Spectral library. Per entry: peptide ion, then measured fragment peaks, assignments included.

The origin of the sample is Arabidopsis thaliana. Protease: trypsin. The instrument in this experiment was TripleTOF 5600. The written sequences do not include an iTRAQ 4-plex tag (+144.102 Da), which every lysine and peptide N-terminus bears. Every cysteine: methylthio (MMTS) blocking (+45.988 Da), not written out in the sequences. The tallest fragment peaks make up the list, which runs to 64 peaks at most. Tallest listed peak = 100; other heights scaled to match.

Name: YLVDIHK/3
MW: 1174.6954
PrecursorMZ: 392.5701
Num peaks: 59
110.065 58
136.072 18
145.106 45
149.012 11
149.025 11
159.089 9
216.139 10
243.160 25
271.180 53 y3(2+)
280.173 15 a1
287.220 8
290.318 8
291.208 100
291.223 52
291.239 14
299.039 20
301.192 15
301.210 12
308.165 23
308.189 16
315.209 25
386.560 8
388.258 12
388.275 28
410.254 8
421.255 36 b2
428.256 14
428.265 45
428.277 50 y2
428.302 19
472.290 9
485.320 41
491.369 14
520.312 12
520.349 14
541.360 7 y3
563.367 13
591.353 39
591.382 24
635.341 85
635.362 84 b4
635.390 21
656.373 7 y4
690.416 8
690.442 10
691.428 11
691.464 7
720.445 4 a5
737.449 5 y5-18
747.425 3
748.437 11 b5
762.469 9
774.448 7
783.467 51
783.572 19
785.523 8
805.446 4
868.650 3
1031.607 8
How sure: probable

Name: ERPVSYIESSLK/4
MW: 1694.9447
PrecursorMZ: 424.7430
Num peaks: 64
101.079 8
102.053 11
110.071 8
119.046 6
120.076 6
136.073 29 imm. Y
144.075 11
145.107 12
173.126 9
223.106 6
246.159 13 a1
246.195 8
273.164 8
274.148 9 b1
280.169 15
291.212 100 y1
291.237 12
345.225 11
357.202 9 b5(2+)
388.258 10
404.296 48 y2
404.338 9
410.231 7
412.744 9
413.228 23 b2-17
420.237 8 p-18(4+)
429.727 7 b6-18(2+)
430.261 14 b2
473.313 7 y3-18
481.271 9
491.327 22 y3
495.272 10 b7(2+)
495.311 7
542.343 16
559.359 8
559.830 11
578.362 25 y4
598.405 9
599.388 6
603.319 12 b9(2+)
609.351 7 b4-17
628.829 9
637.838 19 b10-18(2+)
646.818 11
678.373 12
685.397 7
695.388 8 b5-18
695.420 12
696.403 8
713.404 13 b5
830.464 14
848.481 33 p(2+)
876.444 8
876.470 41 b6
876.475 37
876.511 12
961.545 6
989.577 31
1090.622 8
1118.593 33 b8
1128.547 14
1187.613 21 b9-18
1292.685 11 b10
1695.952 82 p
How sure: confident